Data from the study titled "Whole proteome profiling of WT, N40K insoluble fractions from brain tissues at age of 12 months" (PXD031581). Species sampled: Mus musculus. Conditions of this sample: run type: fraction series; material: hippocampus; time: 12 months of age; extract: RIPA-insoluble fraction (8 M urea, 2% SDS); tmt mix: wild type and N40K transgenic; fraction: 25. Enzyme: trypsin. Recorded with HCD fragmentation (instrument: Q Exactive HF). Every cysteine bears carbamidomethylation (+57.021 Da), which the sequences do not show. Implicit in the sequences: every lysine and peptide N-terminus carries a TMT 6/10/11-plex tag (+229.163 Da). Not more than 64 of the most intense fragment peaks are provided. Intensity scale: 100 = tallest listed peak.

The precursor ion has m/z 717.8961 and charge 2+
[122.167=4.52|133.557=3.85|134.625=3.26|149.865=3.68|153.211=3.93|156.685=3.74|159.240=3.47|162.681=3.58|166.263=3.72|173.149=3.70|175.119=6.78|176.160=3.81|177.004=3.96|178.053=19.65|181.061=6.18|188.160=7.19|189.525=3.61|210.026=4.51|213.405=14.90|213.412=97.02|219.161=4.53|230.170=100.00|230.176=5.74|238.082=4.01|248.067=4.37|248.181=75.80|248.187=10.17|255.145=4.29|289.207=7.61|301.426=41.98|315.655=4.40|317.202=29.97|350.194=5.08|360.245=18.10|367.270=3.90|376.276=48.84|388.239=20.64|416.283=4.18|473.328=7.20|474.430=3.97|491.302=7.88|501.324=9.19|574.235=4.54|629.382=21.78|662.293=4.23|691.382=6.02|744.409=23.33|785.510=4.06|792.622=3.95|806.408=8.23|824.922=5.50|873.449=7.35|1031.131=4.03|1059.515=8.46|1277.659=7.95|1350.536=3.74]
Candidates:
1. SALQDEADK [confident, 99%]
Modifications: only the fixed ones | Formula: C55[13C]8H105N13[15N]2O22 | Calculated mass: 1433.7768 Da | Precursor mass error: +0.6 ppm | Share of listed intensity explained: 44% | Cleavages seen: 8 of 8 | Species: Mus musculus | Precursor neutral mass: 1433.778 Da | Stretches of unproven order: none
Explained peaks:
- 376.276: y1 +K
- 491.302: y2 +D
- 691.382: y4 +EA
- 806.408: y5 +D
- 317.202: b1 +S
- 388.239: b2 +A
- 501.324: b3 +L
- 629.382: b4 +Q
- 744.409: b5 +D
- 873.449: b6 +E
- 1059.515: b8 +AD
- 289.207: a1
- 360.245: a2
- 473.328: a3
- 230.170: cleaved tag